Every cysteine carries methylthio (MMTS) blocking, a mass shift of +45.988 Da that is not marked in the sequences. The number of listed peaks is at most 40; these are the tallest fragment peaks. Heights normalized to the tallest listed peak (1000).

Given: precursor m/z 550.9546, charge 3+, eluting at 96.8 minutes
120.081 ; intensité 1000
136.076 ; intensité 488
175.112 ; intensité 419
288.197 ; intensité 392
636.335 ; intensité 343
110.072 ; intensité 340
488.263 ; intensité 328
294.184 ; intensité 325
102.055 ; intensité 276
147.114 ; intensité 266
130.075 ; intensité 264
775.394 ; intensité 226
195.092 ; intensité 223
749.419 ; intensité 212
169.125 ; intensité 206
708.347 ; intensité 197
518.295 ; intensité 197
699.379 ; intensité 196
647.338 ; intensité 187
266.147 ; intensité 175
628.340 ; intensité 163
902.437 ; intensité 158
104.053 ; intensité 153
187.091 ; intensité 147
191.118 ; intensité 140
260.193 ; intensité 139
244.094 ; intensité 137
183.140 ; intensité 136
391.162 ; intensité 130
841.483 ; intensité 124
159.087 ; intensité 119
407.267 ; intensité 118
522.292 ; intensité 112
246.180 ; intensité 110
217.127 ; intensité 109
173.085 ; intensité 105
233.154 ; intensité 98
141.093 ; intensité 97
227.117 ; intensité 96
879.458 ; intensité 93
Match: GHPPVIDGELFNEVK
How sure: good, 90%
Modifications: none
Formula: C75H115N19O23
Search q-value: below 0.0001
Protein match: Nuclear migration protein nudC (NUDC, Q5ZIN1)
Neutral mass: 1649.842 Da
Order not fixed by the main ion series: G1-V5, I6-E9, F11-E13
Ion assignments:
102.055  imm. E
110.072  imm. H
120.081  imm. F
147.114  y(1)
246.180  y(2)
294.184  int PPV
391.162  int FNE
407.267  int PPVI
488.263  b(5)
522.292  int PPVID
636.335  y(5)
749.419  y(6)
902.437  b(9)

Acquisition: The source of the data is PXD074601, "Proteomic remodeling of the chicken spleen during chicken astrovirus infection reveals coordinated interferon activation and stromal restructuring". Origin (species): Gallus gallus. The sample: strain: specific-pathogen-free White Leghorn; material: spleen; time: 4 days post-infection. Cleavage enzyme: trypsin. Spectrometer: Q Exactive.